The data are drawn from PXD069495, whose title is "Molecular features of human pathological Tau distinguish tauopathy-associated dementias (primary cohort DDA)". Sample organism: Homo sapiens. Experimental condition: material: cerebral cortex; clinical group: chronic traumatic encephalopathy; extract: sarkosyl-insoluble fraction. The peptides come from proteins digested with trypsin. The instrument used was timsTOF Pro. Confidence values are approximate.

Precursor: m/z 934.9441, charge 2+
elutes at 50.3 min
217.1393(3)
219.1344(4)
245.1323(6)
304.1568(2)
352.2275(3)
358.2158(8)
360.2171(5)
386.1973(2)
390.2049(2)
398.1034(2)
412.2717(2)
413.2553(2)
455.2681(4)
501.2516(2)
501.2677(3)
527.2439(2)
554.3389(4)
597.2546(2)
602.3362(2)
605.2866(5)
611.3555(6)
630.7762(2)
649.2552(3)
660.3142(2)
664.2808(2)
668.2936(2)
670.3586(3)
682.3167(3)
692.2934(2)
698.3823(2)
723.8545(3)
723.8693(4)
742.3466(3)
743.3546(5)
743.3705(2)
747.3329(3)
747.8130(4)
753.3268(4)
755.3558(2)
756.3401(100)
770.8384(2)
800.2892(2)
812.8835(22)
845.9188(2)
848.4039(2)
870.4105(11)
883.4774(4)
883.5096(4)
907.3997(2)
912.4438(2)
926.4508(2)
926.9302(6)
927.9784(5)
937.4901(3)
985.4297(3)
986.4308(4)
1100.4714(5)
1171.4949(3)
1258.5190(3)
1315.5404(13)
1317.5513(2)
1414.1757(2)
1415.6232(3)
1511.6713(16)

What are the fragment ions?
217.1393: a2
245.1323: b2
358.2158: b3
390.2049: y3
455.2681: b4
527.2439: internal-PVGSAD
554.3389: b5
605.2866: y5
611.3555: b6
698.3823: b7
742.3466: y6
747.3329: y15-H2O(2+)
747.8130: y15-NH3(2+)
756.3401: y15(2+)
812.8835: y16(2+)
870.4105: y8
985.4297: y9
1100.4714: y10
1171.4949: y11
1258.5190: y12
1315.5404: y13
1511.6713: y15

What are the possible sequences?
MLLPVGSADDGAHSQNEK (confident)

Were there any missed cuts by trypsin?
None present.